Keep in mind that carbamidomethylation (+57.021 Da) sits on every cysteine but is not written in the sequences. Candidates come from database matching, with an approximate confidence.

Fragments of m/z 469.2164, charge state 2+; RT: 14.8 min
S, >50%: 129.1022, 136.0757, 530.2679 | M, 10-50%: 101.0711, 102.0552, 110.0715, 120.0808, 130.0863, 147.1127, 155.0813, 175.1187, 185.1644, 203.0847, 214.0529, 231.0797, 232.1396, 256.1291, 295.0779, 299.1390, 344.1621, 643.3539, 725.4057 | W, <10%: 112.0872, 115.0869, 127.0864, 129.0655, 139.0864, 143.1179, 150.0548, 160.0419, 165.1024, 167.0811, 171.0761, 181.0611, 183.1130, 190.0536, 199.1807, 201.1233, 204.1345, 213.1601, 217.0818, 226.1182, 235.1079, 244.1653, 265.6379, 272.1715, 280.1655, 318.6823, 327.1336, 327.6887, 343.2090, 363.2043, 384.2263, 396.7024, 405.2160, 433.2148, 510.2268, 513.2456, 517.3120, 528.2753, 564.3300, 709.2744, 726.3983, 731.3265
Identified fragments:
* 175.1187 = y1 +R
* 433.2148 = y4 +GSN
* 530.2679 = y5 +P
* 265.6379 = y5^2+
* 643.3539 = y6 +L
* 295.0779 = b2 +M(ox)M(ox)
* 513.2456 = y5-17
* 231.0797 = b2-64
* 344.1621 = b3-64
* 112.0872 = Imm-R-17
Matches:
1. M(ox)M(ox)LPGSNR	95%
Mods: oxidation on M1 and oxidation on M2
Theoretical neutral mass: 936.4157 Da
Mass error: +2.7 ppm
Matched intensity: 27%
Backbone bonds with an ion: 4 of 7
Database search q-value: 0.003
Order not fixed by the main ion series: G5-N7

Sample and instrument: The sample derives from Nicotiana benthamiana. Cleaved with trypsin. Instrument used: Q Exactive.